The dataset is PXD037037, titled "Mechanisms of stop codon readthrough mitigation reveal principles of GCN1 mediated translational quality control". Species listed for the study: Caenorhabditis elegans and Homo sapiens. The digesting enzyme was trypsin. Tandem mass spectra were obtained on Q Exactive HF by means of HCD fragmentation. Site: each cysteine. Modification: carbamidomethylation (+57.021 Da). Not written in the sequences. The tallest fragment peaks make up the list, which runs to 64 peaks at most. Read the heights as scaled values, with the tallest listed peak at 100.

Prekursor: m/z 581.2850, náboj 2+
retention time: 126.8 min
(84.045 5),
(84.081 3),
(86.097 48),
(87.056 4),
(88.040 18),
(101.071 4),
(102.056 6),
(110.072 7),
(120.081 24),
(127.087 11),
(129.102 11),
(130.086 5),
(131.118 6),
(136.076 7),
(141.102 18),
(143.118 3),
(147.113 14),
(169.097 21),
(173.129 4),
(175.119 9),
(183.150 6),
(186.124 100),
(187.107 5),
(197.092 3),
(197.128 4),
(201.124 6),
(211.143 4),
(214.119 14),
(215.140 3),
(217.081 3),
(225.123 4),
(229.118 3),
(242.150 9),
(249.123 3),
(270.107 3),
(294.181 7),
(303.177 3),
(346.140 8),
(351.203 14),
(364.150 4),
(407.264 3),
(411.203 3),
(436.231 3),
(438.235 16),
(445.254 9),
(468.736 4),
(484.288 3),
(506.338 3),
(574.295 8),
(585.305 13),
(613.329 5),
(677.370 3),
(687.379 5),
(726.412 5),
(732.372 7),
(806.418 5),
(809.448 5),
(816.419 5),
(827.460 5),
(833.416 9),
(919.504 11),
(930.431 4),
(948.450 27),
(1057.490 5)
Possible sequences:
- NVDTFFSGFK, firm
PTMs: none; Chemical formula: C55H76N12O16; Error: +4.5 ppm; Explained intensity: 52%; Backbone bonds with an ion: 8 of 9; Observed mass: 1160.555 Da
Marked peaks: 84.081 -> K-NH3 immonium | 87.056 -> a1 | 88.040 -> D immonium | 120.081 -> F immonium | 129.102 -> y1-H2O | 130.086 -> y1-NH3 | 147.113 -> y1 | 186.124 -> a2 | 197.092 -> b2-NH3 | 214.119 -> b2 | 217.081 -> int DT | 249.123 -> int TF | 294.181 -> y2 | 346.140 -> int DTF-H2O | 351.203 -> y3 | 364.150 -> int DTF | 438.235 -> y4 | 585.305 -> y5 | 732.372 -> y6 | 833.416 -> y7 | 930.431 -> y8-H2O | 948.450 -> y8
Apparently also in the isolation window: VRIDEITVELEAAQR, charge 3, m/z 581.32; its peaks: 175.119 -> y1 | 303.177 -> y2 | 445.254 -> y4 | 484.288 -> b4 | 574.295 -> y5 | 613.329 -> b5 | 687.379 -> y6 | 726.412 -> b6 | 816.419 -> y7 | 827.460 -> b7